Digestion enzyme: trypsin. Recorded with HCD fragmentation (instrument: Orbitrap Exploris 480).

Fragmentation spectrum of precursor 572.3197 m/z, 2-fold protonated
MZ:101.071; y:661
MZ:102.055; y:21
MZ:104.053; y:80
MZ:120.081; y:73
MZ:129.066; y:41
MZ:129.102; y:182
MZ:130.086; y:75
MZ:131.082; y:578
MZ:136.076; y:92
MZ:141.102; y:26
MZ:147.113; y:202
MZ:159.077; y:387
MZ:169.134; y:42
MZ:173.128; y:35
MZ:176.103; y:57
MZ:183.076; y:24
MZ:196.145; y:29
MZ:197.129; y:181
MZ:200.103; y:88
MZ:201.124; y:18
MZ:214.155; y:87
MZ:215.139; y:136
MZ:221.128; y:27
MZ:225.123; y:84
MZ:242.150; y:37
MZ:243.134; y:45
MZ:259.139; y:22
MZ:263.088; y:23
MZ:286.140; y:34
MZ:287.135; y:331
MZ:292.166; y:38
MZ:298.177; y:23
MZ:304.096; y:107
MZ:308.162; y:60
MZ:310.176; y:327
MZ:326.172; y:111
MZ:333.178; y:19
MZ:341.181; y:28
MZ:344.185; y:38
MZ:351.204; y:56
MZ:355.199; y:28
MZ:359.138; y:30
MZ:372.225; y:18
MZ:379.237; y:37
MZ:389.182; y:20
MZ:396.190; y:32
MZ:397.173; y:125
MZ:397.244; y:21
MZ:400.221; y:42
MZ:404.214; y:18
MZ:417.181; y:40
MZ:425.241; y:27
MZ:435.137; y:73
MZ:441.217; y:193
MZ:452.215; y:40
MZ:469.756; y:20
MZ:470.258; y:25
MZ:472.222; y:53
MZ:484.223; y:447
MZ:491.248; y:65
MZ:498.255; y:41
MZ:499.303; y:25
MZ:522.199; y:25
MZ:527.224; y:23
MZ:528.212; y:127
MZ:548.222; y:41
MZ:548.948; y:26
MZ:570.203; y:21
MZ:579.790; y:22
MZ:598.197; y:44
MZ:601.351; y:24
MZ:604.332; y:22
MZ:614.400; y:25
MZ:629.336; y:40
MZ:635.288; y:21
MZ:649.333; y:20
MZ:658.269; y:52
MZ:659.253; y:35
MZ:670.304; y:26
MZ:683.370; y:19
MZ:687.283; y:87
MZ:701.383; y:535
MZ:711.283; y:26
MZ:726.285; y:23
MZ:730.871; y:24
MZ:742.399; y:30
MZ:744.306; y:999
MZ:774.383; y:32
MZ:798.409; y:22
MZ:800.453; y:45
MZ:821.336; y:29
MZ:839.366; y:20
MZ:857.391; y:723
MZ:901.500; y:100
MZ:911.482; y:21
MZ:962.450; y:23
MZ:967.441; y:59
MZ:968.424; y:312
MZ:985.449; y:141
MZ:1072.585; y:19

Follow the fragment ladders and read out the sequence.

The precursor ion at m/z 572.3197 carries charge 2+, so its neutral mass is 1142.625 Da.

y series | from C-terminus | start H2O + H+ (19.018):
y1 147.113: +128.095 = K
y ion 333.178: +186.065 = a gap that fits W, or A + D, or E + G (order open)
y ion 404.214: +71.036 = A
y ion 491.248: +87.034 = S
y ion 604.332: +113.084 = L/I
y ion 701.383: +97.051 = P
y ion 800.453: +99.070 = V
y ion 901.500: +101.047 = T
Interval from the last y ion to the full peptide (MH+): 242.13 = a gap that fits E + L/I, or K + N (order open)

We read the b series from the N-terminus, starting from a proton (1.007):
b2 243.134: +242.127 = a gap that fits E + L/I, or K + N (order open)
b3 344.185: +101.051 = T

Putting the steps together: <242.127>TVPLSA<186.065>K. This is not a full sequence. L stands for leucine or isoleucine, which have the same mass.

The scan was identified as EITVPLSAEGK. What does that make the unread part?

EI accounts for the 242.127 gap (calc. 242.127).
EG accounts for the 186.065 gap (calc. 186.064).
Peptide mass: 1142.618 Da (calculated).

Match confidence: firm, 99%
Fragment assignments: 102.055 -> a1, 129.102 -> y1-H2O, 130.086 -> y1-NH3, 147.113 -> y1, 215.139 -> a2, 225.123 -> b2-H2O, 243.134 -> b2, 326.172 -> b3-H2O, 333.178 -> y3, 344.185 -> b3, 404.214 -> y4, 425.241 -> b4-H2O, 491.248 -> y5, 604.332 -> y6, 683.370 -> y7-H2O, 701.383 -> y7, 800.453 -> y8, 901.500 -> y9
Further peaks fit a co-eluting peptide: SAQLGDMMYK, charge 2, m/z 572.26; its peaks: 159.077 -> b2, 287.135 -> b3, 310.176 -> y2, 400.221 -> b4, 441.217 -> y3, 687.283 -> y5, 744.306 -> y6, 857.391 -> y7, 985.449 -> y8